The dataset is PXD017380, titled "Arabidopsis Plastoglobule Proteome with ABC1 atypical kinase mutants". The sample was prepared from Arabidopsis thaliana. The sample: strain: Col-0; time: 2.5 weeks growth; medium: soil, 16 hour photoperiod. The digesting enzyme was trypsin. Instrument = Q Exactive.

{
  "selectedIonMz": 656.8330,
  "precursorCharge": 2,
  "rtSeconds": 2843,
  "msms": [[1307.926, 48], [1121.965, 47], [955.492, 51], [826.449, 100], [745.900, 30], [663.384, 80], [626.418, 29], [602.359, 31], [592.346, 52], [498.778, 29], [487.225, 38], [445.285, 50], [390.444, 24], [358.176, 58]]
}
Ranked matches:
#1 [-17.0265]-QFVEYAFGQLK | confident
Mods: cyclisation to pyroglutamate on the N-terminus; Chemical formula: C64H89N13O17; Precursor error: +1.1 ppm; Matched intensity: 64%; Bonds covered: 5 of 10; Residues the ladder does not order: Q1-V3, G8-K11
Fragment matches:
358.176 → b3+
445.285 → y4+
487.225 → b4+
592.346 → y5+
663.384 → y6+
826.449 → y7+
955.492 → y8+